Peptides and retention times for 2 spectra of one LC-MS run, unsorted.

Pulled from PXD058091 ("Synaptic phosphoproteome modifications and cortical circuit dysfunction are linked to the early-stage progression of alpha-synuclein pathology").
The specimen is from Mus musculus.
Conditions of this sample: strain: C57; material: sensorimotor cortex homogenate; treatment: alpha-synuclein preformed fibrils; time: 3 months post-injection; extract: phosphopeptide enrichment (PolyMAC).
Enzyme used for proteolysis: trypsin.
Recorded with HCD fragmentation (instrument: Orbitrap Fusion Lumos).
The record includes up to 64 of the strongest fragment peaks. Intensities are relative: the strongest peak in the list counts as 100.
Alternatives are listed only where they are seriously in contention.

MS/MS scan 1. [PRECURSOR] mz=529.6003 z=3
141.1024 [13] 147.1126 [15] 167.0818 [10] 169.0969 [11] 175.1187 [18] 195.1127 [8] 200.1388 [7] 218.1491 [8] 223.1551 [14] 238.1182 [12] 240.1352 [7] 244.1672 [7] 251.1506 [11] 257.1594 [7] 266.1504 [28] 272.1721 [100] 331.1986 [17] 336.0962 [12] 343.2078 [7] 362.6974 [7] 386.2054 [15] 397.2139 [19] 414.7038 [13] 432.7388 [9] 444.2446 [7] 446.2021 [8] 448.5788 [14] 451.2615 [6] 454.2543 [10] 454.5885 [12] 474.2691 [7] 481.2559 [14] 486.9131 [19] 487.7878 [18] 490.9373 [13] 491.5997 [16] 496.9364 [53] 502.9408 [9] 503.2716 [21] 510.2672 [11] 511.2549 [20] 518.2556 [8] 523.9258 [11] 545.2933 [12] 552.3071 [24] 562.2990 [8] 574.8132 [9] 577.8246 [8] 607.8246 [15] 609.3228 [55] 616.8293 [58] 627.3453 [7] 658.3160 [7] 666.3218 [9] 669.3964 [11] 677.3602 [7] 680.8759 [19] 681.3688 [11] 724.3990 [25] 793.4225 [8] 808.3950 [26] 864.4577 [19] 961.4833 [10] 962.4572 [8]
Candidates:
  GAKEEHGGLIRS(+79.97)PR: 99%
Ions assigned:
y1	175.1187
b3-NH3	240.1352
b3	257.1594
y2	272.1721
b4	386.2054
y12 3+	486.9131
y9-H3PO4 2+	487.7878
parent-H3PO4 3+	496.9364
parent-NH3 3+	523.9258
y10-H3PO4 2+	552.3071
b11 2+	574.8132
b12-H3PO4 2+	609.3228
y11-H3PO4 2+	616.8293
b12 2+	658.3160
y12-H3PO4 2+	680.8759
Retention time: 14.8 min

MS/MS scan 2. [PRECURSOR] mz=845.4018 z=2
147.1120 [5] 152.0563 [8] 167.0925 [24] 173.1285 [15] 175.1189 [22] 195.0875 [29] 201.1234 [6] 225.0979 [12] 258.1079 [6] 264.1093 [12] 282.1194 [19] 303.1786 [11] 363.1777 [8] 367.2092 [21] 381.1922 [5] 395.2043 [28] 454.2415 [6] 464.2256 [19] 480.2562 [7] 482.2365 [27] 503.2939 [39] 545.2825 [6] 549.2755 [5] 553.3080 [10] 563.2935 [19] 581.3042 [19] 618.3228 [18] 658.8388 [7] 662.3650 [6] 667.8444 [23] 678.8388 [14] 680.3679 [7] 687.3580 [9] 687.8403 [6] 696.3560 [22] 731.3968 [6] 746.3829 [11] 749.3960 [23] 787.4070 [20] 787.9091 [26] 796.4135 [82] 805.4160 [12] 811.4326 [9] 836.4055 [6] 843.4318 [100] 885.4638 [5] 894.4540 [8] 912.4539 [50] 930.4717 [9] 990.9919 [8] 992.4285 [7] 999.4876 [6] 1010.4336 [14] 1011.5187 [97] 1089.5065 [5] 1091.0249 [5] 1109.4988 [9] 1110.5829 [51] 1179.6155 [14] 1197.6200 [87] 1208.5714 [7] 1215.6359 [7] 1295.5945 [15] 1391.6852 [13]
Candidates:
  TVGHSVVS(+79.97)PQDTVQR: 99%
Ions assigned:
int. GH-CO	167.0925
a2	173.1285
y1	175.1189
int. GH	195.0875
b2	201.1234
int. HS	225.0979
int. GHS-H2O	264.1093
int. GHS	282.1194
y2	303.1786
a4	367.2092
b4	395.2043
a5	454.2415
b5-H2O	464.2256
b5	482.2365
y4	503.2939
a6	553.3080
b6-H2O	563.2935
b6	581.3042
y5	618.3228
b7-H2O	662.3650
y12-H3PO4 2+	667.8444
b7	680.3679
y13-H3PO4 2+	696.3560
y6	746.3829
b8-H3PO4	749.3960
parent-H3PO4 2+	796.4135
y7	843.4318
y8-H3PO4	912.4539
y8-H2O	992.4285
y8	1010.4336
y9-H3PO4	1011.5187
y9	1109.4988
y10-H3PO4	1110.5829
y11-H3PO4	1197.6200
y10	1208.5714
y11	1295.5945
Retention time: 26.3 min